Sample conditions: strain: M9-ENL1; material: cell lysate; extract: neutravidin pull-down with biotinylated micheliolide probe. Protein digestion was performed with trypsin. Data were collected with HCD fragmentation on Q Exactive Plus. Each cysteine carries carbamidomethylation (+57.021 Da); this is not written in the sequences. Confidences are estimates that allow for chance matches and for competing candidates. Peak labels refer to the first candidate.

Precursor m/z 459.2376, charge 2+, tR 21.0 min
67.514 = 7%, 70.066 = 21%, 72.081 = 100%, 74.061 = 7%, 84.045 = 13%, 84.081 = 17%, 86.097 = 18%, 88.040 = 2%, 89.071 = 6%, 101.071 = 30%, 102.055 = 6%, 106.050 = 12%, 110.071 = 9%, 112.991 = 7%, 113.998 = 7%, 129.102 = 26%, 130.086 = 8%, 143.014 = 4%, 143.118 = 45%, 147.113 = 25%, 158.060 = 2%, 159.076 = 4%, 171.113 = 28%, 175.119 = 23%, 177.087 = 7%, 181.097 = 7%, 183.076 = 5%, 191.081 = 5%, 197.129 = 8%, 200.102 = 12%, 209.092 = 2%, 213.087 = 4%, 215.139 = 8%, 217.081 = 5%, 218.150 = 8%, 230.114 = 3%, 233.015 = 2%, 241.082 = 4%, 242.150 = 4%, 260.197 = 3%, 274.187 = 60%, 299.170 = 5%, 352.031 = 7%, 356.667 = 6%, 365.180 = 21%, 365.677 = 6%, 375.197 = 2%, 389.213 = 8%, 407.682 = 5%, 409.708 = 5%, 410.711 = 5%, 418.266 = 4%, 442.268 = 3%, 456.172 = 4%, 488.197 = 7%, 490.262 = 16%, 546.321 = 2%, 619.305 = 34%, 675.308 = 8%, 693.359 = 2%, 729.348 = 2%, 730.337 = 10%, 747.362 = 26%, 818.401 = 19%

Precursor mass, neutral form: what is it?
That works out to 916.461 Da: (m/z − 1.00728) × 2.

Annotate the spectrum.
175.119 [y1]; 274.187 [y2]; 389.213 [y3]; 490.262 [y4]; 619.305 [y5]; 747.362 [y6]; 818.401 [y7]; 171.113 [b2]; 299.170 [b3]; 729.348 [y6-H2O]; 730.337 [y6-NH3]; 365.180 [y6-H2O++]; 143.118 [a2]; 200.102 [int(AQ)]; 217.081 [int(TD)]; 72.081 [V immonium]; 74.061 [T immonium]; 84.045 [E-H2O immonium]; 88.040 [D immonium]; 101.071 [Q immonium]; 102.055 [E immonium]

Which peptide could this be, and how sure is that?
VAQETDVR [0.99]

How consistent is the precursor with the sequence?
The calculated m/z equals 459.2380; accordingly, the error equals -0.8 ppm.

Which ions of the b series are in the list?
b2 and b3.

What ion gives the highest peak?
m/z 72.081 is identified as V immonium, representing the immonium ion of valine.